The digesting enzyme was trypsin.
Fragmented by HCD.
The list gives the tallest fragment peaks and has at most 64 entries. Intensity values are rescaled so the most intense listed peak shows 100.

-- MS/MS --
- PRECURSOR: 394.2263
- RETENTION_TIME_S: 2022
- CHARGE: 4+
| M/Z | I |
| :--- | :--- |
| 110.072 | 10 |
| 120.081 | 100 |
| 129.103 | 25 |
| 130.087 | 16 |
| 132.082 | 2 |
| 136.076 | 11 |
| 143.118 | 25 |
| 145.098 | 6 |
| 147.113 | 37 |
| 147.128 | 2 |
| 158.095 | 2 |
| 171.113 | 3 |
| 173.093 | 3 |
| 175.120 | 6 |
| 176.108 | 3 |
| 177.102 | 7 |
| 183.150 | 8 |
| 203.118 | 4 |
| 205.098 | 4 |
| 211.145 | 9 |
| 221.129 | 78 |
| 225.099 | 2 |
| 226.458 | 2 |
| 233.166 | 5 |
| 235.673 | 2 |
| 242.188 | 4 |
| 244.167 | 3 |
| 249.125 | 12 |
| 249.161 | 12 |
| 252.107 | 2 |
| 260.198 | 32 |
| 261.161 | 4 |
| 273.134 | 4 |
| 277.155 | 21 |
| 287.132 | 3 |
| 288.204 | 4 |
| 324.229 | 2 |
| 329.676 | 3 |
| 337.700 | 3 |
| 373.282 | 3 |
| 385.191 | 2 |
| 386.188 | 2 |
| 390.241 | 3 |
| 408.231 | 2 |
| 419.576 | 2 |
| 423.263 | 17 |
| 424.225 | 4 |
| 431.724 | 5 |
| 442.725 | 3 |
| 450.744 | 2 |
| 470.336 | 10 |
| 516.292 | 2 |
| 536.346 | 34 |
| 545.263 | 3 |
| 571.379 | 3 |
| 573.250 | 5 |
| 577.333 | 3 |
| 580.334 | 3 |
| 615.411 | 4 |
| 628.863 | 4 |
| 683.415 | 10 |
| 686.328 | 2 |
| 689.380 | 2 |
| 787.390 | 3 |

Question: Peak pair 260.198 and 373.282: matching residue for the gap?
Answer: For a gap of 113.084, the match is leucine or isoleucine (L/I), with residue mass 113.084.

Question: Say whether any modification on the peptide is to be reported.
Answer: No, none.

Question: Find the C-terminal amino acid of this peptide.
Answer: Residue: lysine (K).

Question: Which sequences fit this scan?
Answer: FGLPSHNHLTPILK - near certain

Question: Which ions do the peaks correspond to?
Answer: 120.08 -> imm(F); 147.11 -> y1; 260.20 -> y2; 129.10 -> y1-18; 130.09 -> y1-17; 110.07 -> imm(H); 470.34 -> y4; 177.10 -> a2; 205.10 -> b2; 242.19 -> y2-18; 628.86 -> y11^2; 373.28 -> y3; 571.38 -> y5; 580.33 -> y10^2; 419.58 -> y11^3; 235.67 -> y4^2; 324.23 -> internal-PIL